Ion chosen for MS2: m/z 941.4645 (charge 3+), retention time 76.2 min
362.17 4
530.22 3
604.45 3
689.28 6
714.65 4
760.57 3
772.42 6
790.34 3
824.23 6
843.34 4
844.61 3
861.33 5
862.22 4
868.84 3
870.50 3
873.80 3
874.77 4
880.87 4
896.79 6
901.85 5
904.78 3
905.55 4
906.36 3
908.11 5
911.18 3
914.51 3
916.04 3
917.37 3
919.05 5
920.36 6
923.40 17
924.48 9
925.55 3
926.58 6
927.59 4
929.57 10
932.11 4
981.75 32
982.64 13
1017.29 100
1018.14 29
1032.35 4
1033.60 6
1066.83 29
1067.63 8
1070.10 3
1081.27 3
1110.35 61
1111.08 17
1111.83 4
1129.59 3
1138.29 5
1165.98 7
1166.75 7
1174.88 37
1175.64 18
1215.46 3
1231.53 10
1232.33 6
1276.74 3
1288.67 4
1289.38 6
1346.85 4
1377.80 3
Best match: MDDLESVASDLSAVLGSVSPIKDMQSK [99%]
Molecular formula: C118H200N30O45S2
Error: -0.3 ppm
Measured neutral mass: 2821.372 Da
Assignments:
1033.60  y9+
1276.74  y12+
981.75  y19++
1017.29  y20++
1066.83  y21++
1110.35  y22++
1174.88  y23++
1288.67  y25++
790.34  b7+
861.33  b8+
843.34  b8-H2O+
1231.53  y24++ or b24++

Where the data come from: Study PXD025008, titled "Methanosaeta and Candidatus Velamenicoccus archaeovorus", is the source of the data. Experimental condition: run type: fraction series; organism: Methanosaeta and Candidatus Velamenicoccus archaeovorus (enrichment culture); material: cells; medium: methanogenic medium with limonene as carbon source; extract: 10 000 S pellet (10kS cells); fraction: gel slice 01. Proteolytic enzyme: trypsin. Recorded with CID fragmentation (instrument: LTQ Orbitrap Velos). Expect fragment mass errors of up to 0.5 m/z.